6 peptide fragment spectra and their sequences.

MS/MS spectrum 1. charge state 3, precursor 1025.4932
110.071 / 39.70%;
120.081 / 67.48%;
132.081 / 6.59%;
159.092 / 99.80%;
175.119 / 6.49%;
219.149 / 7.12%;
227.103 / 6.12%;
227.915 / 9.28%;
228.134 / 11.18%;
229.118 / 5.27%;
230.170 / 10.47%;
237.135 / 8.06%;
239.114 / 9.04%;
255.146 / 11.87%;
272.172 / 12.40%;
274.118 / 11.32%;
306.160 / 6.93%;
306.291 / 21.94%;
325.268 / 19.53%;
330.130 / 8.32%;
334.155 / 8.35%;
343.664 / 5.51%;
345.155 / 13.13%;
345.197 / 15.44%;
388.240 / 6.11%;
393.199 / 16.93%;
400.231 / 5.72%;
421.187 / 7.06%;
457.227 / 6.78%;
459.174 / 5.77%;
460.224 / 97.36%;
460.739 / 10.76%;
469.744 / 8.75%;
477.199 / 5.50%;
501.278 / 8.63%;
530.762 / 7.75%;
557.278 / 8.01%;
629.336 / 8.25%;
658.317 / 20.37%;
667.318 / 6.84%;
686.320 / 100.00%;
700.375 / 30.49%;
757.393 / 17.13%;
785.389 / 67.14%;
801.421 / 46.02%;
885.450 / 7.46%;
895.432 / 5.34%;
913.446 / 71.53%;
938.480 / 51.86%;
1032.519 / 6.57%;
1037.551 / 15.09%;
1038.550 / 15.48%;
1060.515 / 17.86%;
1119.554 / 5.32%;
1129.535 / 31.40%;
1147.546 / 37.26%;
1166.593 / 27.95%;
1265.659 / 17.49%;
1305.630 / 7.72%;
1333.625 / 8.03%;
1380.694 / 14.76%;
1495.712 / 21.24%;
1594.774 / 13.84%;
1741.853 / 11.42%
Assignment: (tmt)-DDPEVQFSWFVDDVEVHTAQTQPR - 99%
Cleavages seen: 23 of 23 | Precursor neutral mass: 3073.458 Da | Residues whose order the peaks leave open: none
Matched peaks:
110.071 / 39.70% <immonium H>;
120.081 / 67.48% <immonium F>;
132.081 / 6.59% <?>;
159.092 / 99.80% <immonium W>;
175.119 / 6.49% <y1>;
219.149 / 7.12% <?>;
227.103 / 6.12% <internal-PE>;
227.915 / 9.28% <?>;
228.134 / 11.18% <internal-VQ>;
229.118 / 5.27% <internal-EV>;
230.170 / 10.47% <tag ion>;
237.135 / 8.06% <internal-VH>;
239.114 / 9.04% <internal-HT>;
255.146 / 11.87% <y2-NH3>;
272.172 / 12.40% <y2>;
274.118 / 11.32% <internal-SW>;
306.160 / 6.93% <internal-WF-CO>;
306.291 / 21.94% <?>;
325.268 / 19.53% <?>;
330.130 / 8.32% <internal-VDD>;
334.155 / 8.35% <internal-WF>;
343.664 / 5.51% <?>;
345.155 / 13.13% <?>;
345.197 / 15.44% <b1>;
388.240 / 6.11% <?>;
393.199 / 16.93% <?>;
400.231 / 5.72% <y3>;
421.187 / 7.06% <internal-FSW>;
457.227 / 6.78% <?>;
459.174 / 5.77% <internal-DDVE>;
460.224 / 97.36% <b2>;
460.739 / 10.76% <y8-H2O^2>;
469.744 / 8.75% <y8^2>;
477.199 / 5.50% <internal-FVDD>;
501.278 / 8.63% <y4>;
530.762 / 7.75% <?>;
557.278 / 8.01% <b3>;
629.336 / 8.25% <y5>;
658.317 / 20.37% <?>;
667.318 / 6.84% <?>;
686.320 / 100.00% <b4>;
700.375 / 30.49% <y6>;
757.393 / 17.13% <a5>;
785.389 / 67.14% <b5>;
801.421 / 46.02% <y7>;
885.450 / 7.46% <a6>;
895.432 / 5.34% <b6-H2O>;
913.446 / 71.53% <b6>;
938.480 / 51.86% <y8>;
1032.519 / 6.57% <a7>;
1037.551 / 15.09% <y9>;
1038.550 / 15.48% <y9 iso1>;
1060.515 / 17.86% <b7>;
1119.554 / 5.32% <a8>;
1129.535 / 31.40% <b8-H2O>;
1147.546 / 37.26% <b8>;
1166.593 / 27.95% <y10>;
1265.659 / 17.49% <y11>;
1305.630 / 7.72% <a9>;
1333.625 / 8.03% <b9>;
1380.694 / 14.76% <y12>;
1495.712 / 21.24% <y13>;
1594.774 / 13.84% <y14>;
1741.853 / 11.42% <y15>

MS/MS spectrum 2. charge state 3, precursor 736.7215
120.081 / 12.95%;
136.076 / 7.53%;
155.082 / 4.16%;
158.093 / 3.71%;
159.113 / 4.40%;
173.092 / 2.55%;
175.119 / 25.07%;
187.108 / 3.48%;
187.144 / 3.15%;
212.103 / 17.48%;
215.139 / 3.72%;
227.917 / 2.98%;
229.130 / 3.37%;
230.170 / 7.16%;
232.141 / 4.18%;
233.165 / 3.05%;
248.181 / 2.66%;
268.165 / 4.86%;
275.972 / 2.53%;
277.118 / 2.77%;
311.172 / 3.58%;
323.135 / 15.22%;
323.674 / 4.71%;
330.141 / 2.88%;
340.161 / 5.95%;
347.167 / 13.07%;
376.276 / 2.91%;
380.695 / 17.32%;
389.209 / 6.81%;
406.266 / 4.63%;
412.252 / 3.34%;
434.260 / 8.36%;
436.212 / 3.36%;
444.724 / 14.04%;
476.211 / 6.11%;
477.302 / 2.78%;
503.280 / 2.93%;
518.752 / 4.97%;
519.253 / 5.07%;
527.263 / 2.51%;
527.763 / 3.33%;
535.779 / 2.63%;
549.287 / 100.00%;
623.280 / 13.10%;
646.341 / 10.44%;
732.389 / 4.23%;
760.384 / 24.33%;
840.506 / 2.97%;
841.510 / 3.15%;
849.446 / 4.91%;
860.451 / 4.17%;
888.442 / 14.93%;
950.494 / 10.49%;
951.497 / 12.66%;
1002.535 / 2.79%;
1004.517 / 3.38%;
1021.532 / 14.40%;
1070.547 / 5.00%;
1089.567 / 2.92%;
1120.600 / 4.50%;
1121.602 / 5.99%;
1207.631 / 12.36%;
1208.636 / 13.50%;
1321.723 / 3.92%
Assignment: (tmt)-GFDPNQLSVATLLFEGDR - 99%
Cleavages seen: 14 of 17 | Source protein: Alkyldihydroxyacetonephosphate synthase, peroxisomal (AGPS, O00116) | Precursor neutral mass: 2207.143 Da | Residues whose order the peaks leave open: G1-F2, G16-D17
Matched peaks:
120.081 / 12.95% <immonium F>;
136.076 / 7.53% <?>;
155.082 / 4.16% <internal-AT-H2O>;
158.093 / 3.71% <y1-NH3>;
159.113 / 4.40% <internal-SV-CO>;
173.092 / 2.55% <internal-AT>;
175.119 / 25.07% <y1>;
187.108 / 3.48% <internal-SV>;
187.144 / 3.15% <internal-TL-CO>;
212.103 / 17.48% <internal-PN>;
215.139 / 3.72% <internal-TL>;
227.917 / 2.98% <?>;
229.130 / 3.37% <?>;
230.170 / 7.16% <tag ion>;
232.141 / 4.18% <?>;
233.165 / 3.05% <?>;
248.181 / 2.66% <?>;
268.165 / 4.86% <?>;
275.972 / 2.53% <?>;
277.118 / 2.77% <internal-FE>;
311.172 / 3.58% <?>;
323.135 / 15.22% <?>;
323.674 / 4.71% <?>;
330.141 / 2.88% <y3-NH3>;
340.161 / 5.95% <internal-PNQ>;
347.167 / 13.07% <y3>;
376.276 / 2.91% <?>;
380.695 / 17.32% <?>;
389.209 / 6.81% <?>;
406.266 / 4.63% <a2>;
412.252 / 3.34% <?>;
434.260 / 8.36% <b2>;
436.212 / 3.36% <?>;
444.724 / 14.04% <?>;
476.211 / 6.11% <y4>;
477.302 / 2.78% <?>;
503.280 / 2.93% <?>;
518.752 / 4.97% <?>;
519.253 / 5.07% <?>;
527.263 / 2.51% <?>;
527.763 / 3.33% <?>;
535.779 / 2.63% <?>;
549.287 / 100.00% <b3>;
623.280 / 13.10% <y5>;
646.341 / 10.44% <b4>;
732.389 / 4.23% <a5>;
760.384 / 24.33% <b5>;
840.506 / 2.97% <?>;
841.510 / 3.15% <?>;
849.446 / 4.91% <y7>;
860.451 / 4.17% <a6>;
888.442 / 14.93% <b6>;
950.494 / 10.49% <y8>;
951.497 / 12.66% <y8 iso1>;
1002.535 / 2.79% <?>;
1004.517 / 3.38% <?>;
1021.532 / 14.40% <y9>;
1070.547 / 5.00% <b8-H2O>;
1089.567 / 2.92% <?>;
1120.600 / 4.50% <y10>;
1121.602 / 5.99% <y10 iso1>;
1207.631 / 12.36% <y11>;
1208.636 / 13.50% <y11 iso1>;
1321.723 / 3.92% <?>

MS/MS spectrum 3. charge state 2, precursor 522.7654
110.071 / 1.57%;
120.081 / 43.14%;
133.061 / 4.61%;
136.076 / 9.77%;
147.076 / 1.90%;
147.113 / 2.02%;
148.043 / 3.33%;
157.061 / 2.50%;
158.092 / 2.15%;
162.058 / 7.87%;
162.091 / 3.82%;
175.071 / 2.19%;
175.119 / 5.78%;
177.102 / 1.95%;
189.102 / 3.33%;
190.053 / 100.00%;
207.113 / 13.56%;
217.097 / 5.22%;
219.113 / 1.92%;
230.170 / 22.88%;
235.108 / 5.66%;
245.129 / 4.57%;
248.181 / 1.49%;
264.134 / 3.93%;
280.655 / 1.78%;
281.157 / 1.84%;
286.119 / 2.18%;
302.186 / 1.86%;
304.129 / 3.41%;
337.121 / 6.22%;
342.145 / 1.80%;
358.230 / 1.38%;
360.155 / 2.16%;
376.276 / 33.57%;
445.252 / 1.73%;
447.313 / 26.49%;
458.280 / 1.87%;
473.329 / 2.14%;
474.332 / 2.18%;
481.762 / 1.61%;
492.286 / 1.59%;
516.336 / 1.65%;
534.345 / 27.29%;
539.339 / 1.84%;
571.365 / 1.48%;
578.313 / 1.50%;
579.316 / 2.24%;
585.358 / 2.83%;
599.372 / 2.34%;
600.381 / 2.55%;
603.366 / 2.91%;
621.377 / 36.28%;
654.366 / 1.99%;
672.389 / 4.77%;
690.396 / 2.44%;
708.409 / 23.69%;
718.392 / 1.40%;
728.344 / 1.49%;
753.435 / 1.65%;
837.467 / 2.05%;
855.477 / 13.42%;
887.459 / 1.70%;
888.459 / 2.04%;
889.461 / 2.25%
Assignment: (ac)-M(ox)FSSSAK(tmt) - 99%
Cleavages seen: 6 of 6 | Source protein: Small ribosomal subunit protein eS7 (RPS7, P62081) | Precursor neutral mass: 1043.516 Da | Residues whose order the peaks leave open: none
Matched peaks:
110.071 / 1.57% <?>;
120.081 / 43.14% <immonium F>;
133.061 / 4.61% <?>;
136.076 / 9.77% <?>;
147.076 / 1.90% <internal-SS-CO>;
147.113 / 2.02% <?>;
148.043 / 3.33% <?>;
157.061 / 2.50% <internal-SS-H2O>;
158.092 / 2.15% <?>;
162.058 / 7.87% <a1>;
162.091 / 3.82% <?>;
175.071 / 2.19% <internal-SS>;
175.119 / 5.78% <?>;
177.102 / 1.95% <?>;
189.102 / 3.33% <?>;
190.053 / 100.00% <b1>;
207.113 / 13.56% <internal-FS-CO>;
217.097 / 5.22% <internal-FS-H2O>;
219.113 / 1.92% <?>;
230.170 / 22.88% <tag ion>;
235.108 / 5.66% <internal-FS>;
245.129 / 4.57% <?>;
248.181 / 1.49% <?>;
264.134 / 3.93% <?>;
280.655 / 1.78% <?>;
281.157 / 1.84% <?>;
286.119 / 2.18% <?>;
302.186 / 1.86% <y4-H2O^2>;
304.129 / 3.41% <?>;
337.121 / 6.22% <b2>;
342.145 / 1.80% <?>;
358.230 / 1.38% <?>;
360.155 / 2.16% <b3-CH4SO>;
376.276 / 33.57% <y1>;
445.252 / 1.73% <?>;
447.313 / 26.49% <y2>;
458.280 / 1.87% <?>;
473.329 / 2.14% <?>;
474.332 / 2.18% <?>;
481.762 / 1.61% <?>;
492.286 / 1.59% <?>;
516.336 / 1.65% <y3-H2O>;
534.345 / 27.29% <y3>;
539.339 / 1.84% <?>;
571.365 / 1.48% <?>;
578.313 / 1.50% <?>;
579.316 / 2.24% <?>;
585.358 / 2.83% <?>;
599.372 / 2.34% <?>;
600.381 / 2.55% <?>;
603.366 / 2.91% <y4-H2O>;
621.377 / 36.28% <y4>;
654.366 / 1.99% <?>;
672.389 / 4.77% <?>;
690.396 / 2.44% <y5-H2O>;
708.409 / 23.69% <y5>;
718.392 / 1.40% <?>;
728.344 / 1.49% <?>;
753.435 / 1.65% <?>;
837.467 / 2.05% <y6-H2O>;
855.477 / 13.42% <y6>;
887.459 / 1.70% <?>;
888.459 / 2.04% <?>;
889.461 / 2.25% <?>

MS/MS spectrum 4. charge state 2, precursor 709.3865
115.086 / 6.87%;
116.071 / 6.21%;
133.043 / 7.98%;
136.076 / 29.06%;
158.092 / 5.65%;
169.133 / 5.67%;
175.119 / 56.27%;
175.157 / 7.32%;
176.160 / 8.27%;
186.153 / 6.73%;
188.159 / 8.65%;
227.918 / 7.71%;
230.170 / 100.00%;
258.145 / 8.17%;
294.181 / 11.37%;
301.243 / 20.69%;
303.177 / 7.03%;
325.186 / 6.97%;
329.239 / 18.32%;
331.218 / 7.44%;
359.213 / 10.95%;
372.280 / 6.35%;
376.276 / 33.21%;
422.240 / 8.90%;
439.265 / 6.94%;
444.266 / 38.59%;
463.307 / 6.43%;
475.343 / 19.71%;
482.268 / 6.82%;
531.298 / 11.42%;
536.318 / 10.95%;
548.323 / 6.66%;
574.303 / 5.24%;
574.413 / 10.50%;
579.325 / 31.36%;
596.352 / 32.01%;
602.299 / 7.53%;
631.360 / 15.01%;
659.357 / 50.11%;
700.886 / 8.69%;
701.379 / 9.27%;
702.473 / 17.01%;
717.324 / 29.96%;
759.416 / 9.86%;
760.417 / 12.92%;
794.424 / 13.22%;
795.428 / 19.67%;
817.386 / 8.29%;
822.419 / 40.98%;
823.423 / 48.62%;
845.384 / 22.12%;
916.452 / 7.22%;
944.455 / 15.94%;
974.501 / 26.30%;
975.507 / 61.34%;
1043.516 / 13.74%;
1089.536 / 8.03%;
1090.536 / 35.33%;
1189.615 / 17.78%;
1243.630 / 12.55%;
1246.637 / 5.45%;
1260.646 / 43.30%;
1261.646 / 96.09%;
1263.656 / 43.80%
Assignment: (tmt)-VDSQYPPVQR - 99%
Cleavages seen: 7 of 9 | Source protein: Nuclear pore complex protein Nup153 (NUP153, P49790) | Precursor neutral mass: 1416.758 Da | Residues whose order the peaks leave open: P6-V8
Matched peaks:
115.086 / 6.87% <?>;
116.071 / 6.21% <?>;
133.043 / 7.98% <?>;
136.076 / 29.06% <immonium Y>;
158.092 / 5.65% <y1-NH3>;
169.133 / 5.67% <?>;
175.119 / 56.27% <y1>;
175.157 / 7.32% <?>;
176.160 / 8.27% <?>;
186.153 / 6.73% <?>;
188.159 / 8.65% <?>;
227.918 / 7.71% <?>;
230.170 / 100.00% <tag ion>;
258.145 / 8.17% <?>;
294.181 / 11.37% <internal-PPV>;
301.243 / 20.69% <a1>;
303.177 / 7.03% <y2>;
325.186 / 6.97% <internal-PVQ>;
329.239 / 18.32% <b1>;
331.218 / 7.44% <?>;
359.213 / 10.95% <?>;
372.280 / 6.35% <?>;
376.276 / 33.21% <?>;
422.240 / 8.90% <internal-PPVQ>;
439.265 / 6.94% <?>;
444.266 / 38.59% <b2>;
463.307 / 6.43% <?>;
475.343 / 19.71% <?>;
482.268 / 6.82% <y4-NH3>;
531.298 / 11.42% <b3>;
536.318 / 10.95% <?>;
548.323 / 6.66% <?>;
574.303 / 5.24% <?>;
574.413 / 10.50% <?>;
579.325 / 31.36% <y5-NH3>;
596.352 / 32.01% <y5>;
602.299 / 7.53% <?>;
631.360 / 15.01% <a4>;
659.357 / 50.11% <b4>;
700.886 / 8.69% <?>;
701.379 / 9.27% <?>;
702.473 / 17.01% <?>;
717.324 / 29.96% <?>;
759.416 / 9.86% <y6>;
760.417 / 12.92% <?>;
794.424 / 13.22% <a5>;
795.428 / 19.67% <?>;
817.386 / 8.29% <?>;
822.419 / 40.98% <b5>;
823.423 / 48.62% <?>;
845.384 / 22.12% <?>;
916.452 / 7.22% <?>;
944.455 / 15.94% <?>;
974.501 / 26.30% <y8>;
975.507 / 61.34% <?>;
1043.516 / 13.74% <?>;
1089.536 / 8.03% <y9>;
1090.536 / 35.33% <?>;
1189.615 / 17.78% <?>;
1243.630 / 12.55% <?>;
1246.637 / 5.45% <?>;
1260.646 / 43.30% <?>;
1261.646 / 96.09% <?>;
1263.656 / 43.80% <?>

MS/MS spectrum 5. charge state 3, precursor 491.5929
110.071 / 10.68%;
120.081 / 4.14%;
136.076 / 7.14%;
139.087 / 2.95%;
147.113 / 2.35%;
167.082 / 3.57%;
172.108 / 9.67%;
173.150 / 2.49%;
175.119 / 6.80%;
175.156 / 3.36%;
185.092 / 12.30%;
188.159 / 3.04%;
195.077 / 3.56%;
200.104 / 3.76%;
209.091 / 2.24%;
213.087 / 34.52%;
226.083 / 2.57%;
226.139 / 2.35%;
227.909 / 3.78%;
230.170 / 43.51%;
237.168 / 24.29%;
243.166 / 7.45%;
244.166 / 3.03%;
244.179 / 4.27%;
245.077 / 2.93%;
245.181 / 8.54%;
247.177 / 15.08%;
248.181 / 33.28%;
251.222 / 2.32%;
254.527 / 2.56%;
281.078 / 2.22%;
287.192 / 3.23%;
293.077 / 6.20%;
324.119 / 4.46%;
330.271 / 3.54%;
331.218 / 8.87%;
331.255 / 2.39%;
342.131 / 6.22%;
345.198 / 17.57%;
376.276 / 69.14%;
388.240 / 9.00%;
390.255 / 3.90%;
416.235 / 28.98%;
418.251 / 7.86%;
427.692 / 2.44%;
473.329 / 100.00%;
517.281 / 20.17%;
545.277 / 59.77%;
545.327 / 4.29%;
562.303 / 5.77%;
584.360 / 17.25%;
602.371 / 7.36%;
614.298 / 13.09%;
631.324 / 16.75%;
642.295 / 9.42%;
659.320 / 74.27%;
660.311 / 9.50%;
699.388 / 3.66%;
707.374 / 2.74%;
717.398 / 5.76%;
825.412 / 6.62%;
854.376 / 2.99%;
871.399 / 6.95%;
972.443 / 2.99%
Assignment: (tmt)-DAENPDEPK(tmt) - 99%
Cleavages seen: 8 of 8 | Source protein: Rab3 GTPase-activating protein non-catalytic subunit (RAB3GAP2, Q9H2M9) | Precursor neutral mass: 1471.757 Da | Residues whose order the peaks leave open: none
Matched peaks:
110.071 / 10.68% <?>;
120.081 / 4.14% <?>;
136.076 / 7.14% <?>;
139.087 / 2.95% <?>;
147.113 / 2.35% <?>;
167.082 / 3.57% <?>;
172.108 / 9.67% <?>;
173.150 / 2.49% <?>;
175.119 / 6.80% <?>;
175.156 / 3.36% <?>;
185.092 / 12.30% <internal-PD-CO>;
188.159 / 3.04% <?>;
195.077 / 3.56% <?>;
200.104 / 3.76% <?>;
209.091 / 2.24% <?>;
213.087 / 34.52% <internal-PD>;
226.083 / 2.57% <?>;
226.139 / 2.35% <?>;
227.909 / 3.78% <?>;
230.170 / 43.51% <tag ion>;
237.168 / 24.29% <y2^2>;
243.166 / 7.45% <?>;
244.166 / 3.03% <?>;
244.179 / 4.27% <?>;
245.077 / 2.93% <internal-DE>;
245.181 / 8.54% <?>;
247.177 / 15.08% <?>;
248.181 / 33.28% <?>;
251.222 / 2.32% <?>;
254.527 / 2.56% <?>;
281.078 / 2.22% <?>;
287.192 / 3.23% <?>;
293.077 / 6.20% <?>;
324.119 / 4.46% <internal-PDE-H2O>;
330.271 / 3.54% <?>;
331.218 / 8.87% <?>;
331.255 / 2.39% <?>;
342.131 / 6.22% <internal-PDE>;
345.198 / 17.57% <b1>;
376.276 / 69.14% <y1>;
388.240 / 9.00% <a2>;
390.255 / 3.90% <?>;
416.235 / 28.98% <b2>;
418.251 / 7.86% <?>;
427.692 / 2.44% <?>;
473.329 / 100.00% <y2>;
517.281 / 20.17% <a3>;
545.277 / 59.77% <b3>;
545.327 / 4.29% <?>;
562.303 / 5.77% <?>;
584.360 / 17.25% <y3-H2O>;
602.371 / 7.36% <y3>;
614.298 / 13.09% <?>;
631.324 / 16.75% <a4>;
642.295 / 9.42% <b4-NH3>;
659.320 / 74.27% <b4>;
660.311 / 9.50% <?>;
699.388 / 3.66% <y4-H2O>;
707.374 / 2.74% <?>;
717.398 / 5.76% <y4>;
825.412 / 6.62% <?>;
854.376 / 2.99% <b6-NH3>;
871.399 / 6.95% <b6>;
972.443 / 2.99% <?>

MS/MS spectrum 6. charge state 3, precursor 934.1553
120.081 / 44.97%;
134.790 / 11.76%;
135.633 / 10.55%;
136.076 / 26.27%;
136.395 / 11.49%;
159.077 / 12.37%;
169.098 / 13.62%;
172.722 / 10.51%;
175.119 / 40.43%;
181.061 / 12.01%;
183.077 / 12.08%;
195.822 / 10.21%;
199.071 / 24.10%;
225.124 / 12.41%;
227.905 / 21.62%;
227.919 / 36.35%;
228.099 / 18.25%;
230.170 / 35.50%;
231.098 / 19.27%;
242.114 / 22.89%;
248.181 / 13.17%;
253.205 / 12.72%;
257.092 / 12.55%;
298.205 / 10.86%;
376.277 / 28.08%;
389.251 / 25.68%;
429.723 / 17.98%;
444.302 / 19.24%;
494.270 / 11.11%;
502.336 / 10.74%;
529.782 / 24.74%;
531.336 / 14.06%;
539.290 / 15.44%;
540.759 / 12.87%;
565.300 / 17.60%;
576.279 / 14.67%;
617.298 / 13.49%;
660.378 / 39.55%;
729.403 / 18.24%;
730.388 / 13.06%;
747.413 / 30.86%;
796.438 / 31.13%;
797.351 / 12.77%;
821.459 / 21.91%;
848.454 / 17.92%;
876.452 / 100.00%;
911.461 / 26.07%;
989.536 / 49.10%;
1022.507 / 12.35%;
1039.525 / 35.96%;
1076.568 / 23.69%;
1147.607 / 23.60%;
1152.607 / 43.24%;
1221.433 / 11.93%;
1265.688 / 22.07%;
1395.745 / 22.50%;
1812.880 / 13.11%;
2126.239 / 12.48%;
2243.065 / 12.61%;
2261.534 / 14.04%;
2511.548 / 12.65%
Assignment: (tmt)-TISESELSASATELLQDYMLTLR - 99%
Cleavages seen: 16 of 22 | Source protein: Cerebral cavernous malformations 2 protein (CCM2, Q9BSQ5) | Precursor neutral mass: 2799.444 Da | Residues whose order the peaks leave open: T1-I2, S10-E13, Y18-M19, T21-L22
Matched peaks:
120.081 / 44.97% <?>;
134.790 / 11.76% <?>;
135.633 / 10.55% <?>;
136.076 / 26.27% <immonium Y>;
136.395 / 11.49% <?>;
159.077 / 12.37% <internal-SA>;
169.098 / 13.62% <?>;
172.722 / 10.51% <?>;
175.119 / 40.43% <y1>;
181.061 / 12.01% <?>;
183.077 / 12.08% <?>;
195.822 / 10.21% <?>;
199.071 / 24.10% <?>;
225.124 / 12.41% <?>;
227.905 / 21.62% <?>;
227.919 / 36.35% <?>;
228.099 / 18.25% <?>;
230.170 / 35.50% <tag ion>;
231.098 / 19.27% <internal-TE>;
242.114 / 22.89% <?>;
248.181 / 13.17% <?>;
253.205 / 12.72% <?>;
257.092 / 12.55% <?>;
298.205 / 10.86% <?>;
376.277 / 28.08% <?>;
389.251 / 25.68% <y3>;
429.723 / 17.98% <?>;
444.302 / 19.24% <b2>;
494.270 / 11.11% <?>;
502.336 / 10.74% <y4>;
529.782 / 24.74% <?>;
531.336 / 14.06% <b3>;
539.290 / 15.44% <?>;
540.759 / 12.87% <?>;
565.300 / 17.60% <?>;
576.279 / 14.67% <?>;
617.298 / 13.49% <?>;
660.378 / 39.55% <b4>;
729.403 / 18.24% <b5-H2O>;
730.388 / 13.06% <?>;
747.413 / 30.86% <b5>;
796.438 / 31.13% <y6>;
797.351 / 12.77% <?>;
821.459 / 21.91% <?>;
848.454 / 17.92% <a6>;
876.452 / 100.00% <b6>;
911.461 / 26.07% <y7>;
989.536 / 49.10% <b7>;
1022.507 / 12.35% <y8-NH3>;
1039.525 / 35.96% <y8>;
1076.568 / 23.69% <b8>;
1147.607 / 23.60% <b9>;
1152.607 / 43.24% <y9>;
1221.433 / 11.93% <?>;
1265.688 / 22.07% <y10>;
1395.745 / 22.50% <?>;
1812.880 / 13.11% <?>;
2126.239 / 12.48% <?>;
2243.065 / 12.61% <?>;
2261.534 / 14.04% <?>;
2511.548 / 12.65% <?>

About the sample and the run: Species: Homo sapiens. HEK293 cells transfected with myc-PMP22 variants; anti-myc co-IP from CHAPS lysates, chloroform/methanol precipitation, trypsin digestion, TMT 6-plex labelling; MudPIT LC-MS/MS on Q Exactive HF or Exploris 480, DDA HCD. Conditions of this sample: strain: HEK293; material: cell lysate; treatment: anti-myc co-immunoprecipitation (PMP22 bait); extract: anti-myc immunoprecipitate; method: TMT 6-plex, MudPIT LC-MS/MS. Enzyme: trypsin. Fragmentation technique: HCD.